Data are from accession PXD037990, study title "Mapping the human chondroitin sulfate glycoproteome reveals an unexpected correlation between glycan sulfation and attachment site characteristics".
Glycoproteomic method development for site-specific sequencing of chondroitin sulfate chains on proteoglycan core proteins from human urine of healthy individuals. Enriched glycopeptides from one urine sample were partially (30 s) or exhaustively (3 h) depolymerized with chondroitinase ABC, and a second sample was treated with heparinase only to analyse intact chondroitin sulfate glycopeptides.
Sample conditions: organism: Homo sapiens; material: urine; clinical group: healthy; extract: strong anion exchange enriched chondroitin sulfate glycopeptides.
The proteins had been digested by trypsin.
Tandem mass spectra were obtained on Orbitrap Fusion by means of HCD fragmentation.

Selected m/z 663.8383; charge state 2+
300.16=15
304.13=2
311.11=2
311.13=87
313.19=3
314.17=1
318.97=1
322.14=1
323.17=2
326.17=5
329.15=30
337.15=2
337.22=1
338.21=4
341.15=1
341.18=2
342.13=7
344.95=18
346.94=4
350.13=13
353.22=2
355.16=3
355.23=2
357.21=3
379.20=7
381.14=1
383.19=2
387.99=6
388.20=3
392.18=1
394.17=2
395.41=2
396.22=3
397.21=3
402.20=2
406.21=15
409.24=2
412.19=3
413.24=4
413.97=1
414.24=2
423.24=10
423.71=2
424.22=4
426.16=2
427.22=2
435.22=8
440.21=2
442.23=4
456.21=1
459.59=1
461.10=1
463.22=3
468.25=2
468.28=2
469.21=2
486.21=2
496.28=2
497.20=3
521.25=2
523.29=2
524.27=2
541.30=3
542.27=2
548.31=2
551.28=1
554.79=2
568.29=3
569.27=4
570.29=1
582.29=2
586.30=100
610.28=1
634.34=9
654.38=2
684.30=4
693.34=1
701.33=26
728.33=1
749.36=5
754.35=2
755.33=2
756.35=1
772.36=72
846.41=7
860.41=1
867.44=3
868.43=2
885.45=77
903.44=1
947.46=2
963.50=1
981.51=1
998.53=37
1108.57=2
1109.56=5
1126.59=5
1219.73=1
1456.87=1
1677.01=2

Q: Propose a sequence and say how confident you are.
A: EAQLLADYFTR
Conf.: 99%

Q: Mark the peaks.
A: LAD internal at 300.16 | b3-H2O at 311.13 | AQL internal at 313.19 | b3 at 329.15 | ADY internal at 350.13 | QLL internal at 355.23 | YFT-H2O internal at 394.17 | y3-NH3 at 406.21 | YFT internal at 412.19 | LLAD internal at 413.24 | a4 at 414.24 | y3 at 423.24 | b4-H2O at 424.22 | DYF internal at 426.16 | b4 at 442.23 | LADY internal at 463.22 | ADYF internal at 497.20 | y9-H2O++ at 554.79 | y4-H2O at 568.29 | y4-NH3 at 569.27 | y4 at 586.30 | y5-NH3 at 684.30 | y5 at 701.33 | y6-H2O at 754.35 | y6-NH3 at 755.33 | y6 at 772.36 | y7-H2O at 867.44 | y7-NH3 at 868.43 | y7 at 885.45 | y8-NH3 at 981.51 | y8 at 998.53 | y9-H2O at 1108.57 | y9-NH3 at 1109.56 | y9 at 1126.59

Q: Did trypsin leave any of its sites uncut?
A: Missed cleavages: none.

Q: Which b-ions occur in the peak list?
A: b3 and b4.

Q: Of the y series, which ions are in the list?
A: y3, y4, y5, y6, y7, y8 and y9.